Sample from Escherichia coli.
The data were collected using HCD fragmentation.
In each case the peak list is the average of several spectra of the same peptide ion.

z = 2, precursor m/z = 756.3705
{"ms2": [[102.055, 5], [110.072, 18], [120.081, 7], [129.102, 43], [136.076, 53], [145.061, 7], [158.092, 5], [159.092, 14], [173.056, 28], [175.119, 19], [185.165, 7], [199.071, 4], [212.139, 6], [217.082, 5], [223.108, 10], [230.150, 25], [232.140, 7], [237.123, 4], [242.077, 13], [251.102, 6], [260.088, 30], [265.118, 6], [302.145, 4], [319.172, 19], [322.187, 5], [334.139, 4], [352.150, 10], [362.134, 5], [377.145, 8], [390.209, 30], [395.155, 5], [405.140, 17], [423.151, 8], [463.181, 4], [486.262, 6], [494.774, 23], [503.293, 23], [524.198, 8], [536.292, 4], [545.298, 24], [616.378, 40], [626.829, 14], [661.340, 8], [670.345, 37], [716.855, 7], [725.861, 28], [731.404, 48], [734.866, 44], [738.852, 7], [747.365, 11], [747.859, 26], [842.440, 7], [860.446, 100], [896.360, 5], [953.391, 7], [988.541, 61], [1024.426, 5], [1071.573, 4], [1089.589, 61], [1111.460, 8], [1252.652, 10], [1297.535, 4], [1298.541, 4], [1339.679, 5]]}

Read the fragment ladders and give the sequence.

Converting the precursor at m/z 756.3705 (2+) to neutral mass gives 1510.726 Da.

y series | from C-terminus | start H2O + H+ (19.018):
y1 175.119: +156.101 = R
y2 232.140: +57.021 = G
y3 319.172: +87.032 = S
y4 390.209: +71.037 = A
y5 503.293: +113.084 = L/I
y6 616.378: +113.085 = L/I
y7 731.404: +115.026 = D
y8 860.446: +129.042 = E
y9 988.541: +128.095 = K
y10 1089.589: +101.048 = T
y11 1252.652: +163.063 = Y
y12 1339.679: +87.027 = S
Last y ion to whole peptide (MH+): 172.05 = a gap that may be D + G (this step gives no order)

b ladder, read from the N-terminal end, beginning with a proton (1.007):
b? 173.056: +172.049 = a gap that may be D + G (this step gives no order)
b? 260.088: +87.032 = S
b? 423.151: +163.063 = Y
b? 524.198: +101.047 = T
b? 896.360: +372.162 = maybe W + W

Sequence with mass gaps: (172.049 Da)SYTKEDLLASGR. I and L are not distinguished.

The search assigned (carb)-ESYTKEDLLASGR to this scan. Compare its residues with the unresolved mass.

The gap of 172.049 is (carb)-E, calculated 172.048.
Calculated mass 1510.726 Da; observed 1510.726 Da.

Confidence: 99%
Labelled peaks:
mz,ion
175.119,y1
232.140,y2
319.172,y3
390.209,y4
503.293,y5
616.378,y6
731.404,y7
860.446,y8
988.541,y9
494.774,y9²⁺
1089.589,y10
545.298,y10²⁺
1252.652,y11
626.829,y11²⁺
1339.679,y12
670.345,y12²⁺
173.056,b1
260.088,b2
423.151,b3
524.198,b4
896.360,b7
158.092,y1-NH3
302.145,y3-NH3
486.262,y5-NH3
842.440,y8-H2O
1071.573,y10-H2O
536.292,y10-H2O²⁺
661.340,y12-H2O²⁺
242.077,b2-H2O
405.140,b3-H2O
145.061,a1
395.155,a3
747.365,p-H2O²⁺
747.859,p-NH3²⁺
212.139,int(TK-H2O)
223.108,int(SY-CO)
230.150,int(TK)
237.123,int(YT-CO)
251.102,int(SY)
265.118,int(YT)
334.139,int(SYT-H2O)
352.150,int(SYT)
102.055,imm E
136.076,imm Y